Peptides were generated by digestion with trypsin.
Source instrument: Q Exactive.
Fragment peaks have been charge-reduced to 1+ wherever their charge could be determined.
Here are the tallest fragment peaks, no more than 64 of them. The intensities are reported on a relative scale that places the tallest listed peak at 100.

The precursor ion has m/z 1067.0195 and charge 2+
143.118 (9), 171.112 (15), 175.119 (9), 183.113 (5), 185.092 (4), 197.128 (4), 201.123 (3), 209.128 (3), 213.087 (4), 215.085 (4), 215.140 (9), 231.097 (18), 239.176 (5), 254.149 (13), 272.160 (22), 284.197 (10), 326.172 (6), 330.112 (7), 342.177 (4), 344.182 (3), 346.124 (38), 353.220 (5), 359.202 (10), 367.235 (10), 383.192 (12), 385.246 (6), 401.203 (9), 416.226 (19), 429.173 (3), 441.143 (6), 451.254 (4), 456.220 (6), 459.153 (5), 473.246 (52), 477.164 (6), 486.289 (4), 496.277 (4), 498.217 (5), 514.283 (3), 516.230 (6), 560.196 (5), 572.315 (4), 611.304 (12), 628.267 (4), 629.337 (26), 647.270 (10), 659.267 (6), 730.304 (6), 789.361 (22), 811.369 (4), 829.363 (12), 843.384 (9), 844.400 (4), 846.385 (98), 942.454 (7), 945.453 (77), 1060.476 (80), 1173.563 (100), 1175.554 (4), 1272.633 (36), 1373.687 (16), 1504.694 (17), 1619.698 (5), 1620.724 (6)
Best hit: IGITEDMTVLDVGC[+57.0215]GVGGPSR - 99%
Precursor error: +0.1 ppm
Explained intensity: 87%
Bonds covered: 17 of 20
Protein match: Sterol 24-C-methyltransferase (DASC09_052710, A0AAV5QTA8)
Location: 116-136
Residues whose order the peaks leave open: I1-G2, D6-M7, P19-S20
What each peak is:
- a2, 143.12
- b2, 171.11
- y1, 175.12
- int TV-H2O, 183.11
- int PS, 185.09
- int IT-H2O, 197.13
- int TV, 201.12
- int TE-H2O, 213.09
- int IT, 215.14
- int TE, 231.10
- int GIT-H2O, 254.15
- int GIT, 272.16
- b3, 284.20
- int ITE-H2O, 326.17
- y3-NH3, 342.18
- int ITE, 344.18
- int TED, 346.12
- y3, 359.20
- b4-H2O, 367.24
- b4, 385.25
- int GITE, 401.20
- y4, 416.23
- y5-NH3, 456.22
- y5, 473.25
- int TEDM, 477.16
- a5, 486.29
- b5-H2O, 496.28
- b5, 514.28
- y6, 572.32
- b6-H2O, 611.30
- y7, 629.34
- y8, 789.36
- y9-NH3, 829.36
- b8-H2O, 843.38
- y9, 846.39
- b9-H2O, 942.45
- y10, 945.45
- y11, 1060.48
- y12, 1173.56
- y13, 1272.63
- y14, 1373.69
- b14, 1504.69